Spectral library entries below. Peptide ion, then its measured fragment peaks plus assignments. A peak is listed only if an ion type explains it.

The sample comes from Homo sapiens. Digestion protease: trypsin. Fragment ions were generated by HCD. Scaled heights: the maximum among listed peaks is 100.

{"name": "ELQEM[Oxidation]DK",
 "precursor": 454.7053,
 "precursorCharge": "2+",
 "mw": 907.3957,
 "peak_list": [[84.045, 67, "imm E-H2O"], [84.082, 60, "imm K-NH3"], [86.097, 100, "imm L/I"], [88.040, 11, "imm D"], [101.072, 86, "imm Q"], [102.056, 49, "a1"], [129.103, 72, "y1-H2O"], [130.087, 26, "y1-NH3"], [147.113, 57, "y1"], [215.140, 97, "a2"], [225.124, 45, "b2-H2O"], [244.130, 14, "y2-H2O"], [262.141, 34, "y2"], [324.637, 28, "y5-H2O++"], [325.133, 12, "y5-NH3++"], [345.177, 10, "y3-CH4SO"], [353.183, 21, "b3-H2O"], [409.177, 27, "y3"], [474.221, 17, "y4-CH4SO"], [520.211, 23, "y4-H2O"], [538.220, 35, "y4"], [602.280, 11, "y5-CH4SO"], [648.265, 10, "y5-H2O"], [649.252, 40, "y5-NH3"], [666.276, 17, "y5"]]}
Confidence in the match: firm, 99%

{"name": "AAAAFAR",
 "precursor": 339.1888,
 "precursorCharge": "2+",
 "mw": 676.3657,
 "peak_list": [[112.088, 11, "imm R-NH3"], [115.087, 100, "a2"], [120.081, 33, "imm F"], [143.082, 76, "b2"], [158.093, 11, "y1-NH3"], [175.120, 52, "y1"], [214.119, 13, "b3"], [229.128, 6, "y2-NH3"], [246.157, 7, "y2"], [290.148, 10, "int. AAF"], [376.201, 5, "y3-NH3"], [393.225, 25, "y3"], [464.262, 32, "y4"], [535.300, 47, "y5"], [606.337, 7, "y6"]]}
Confidence in the match: firm, 99%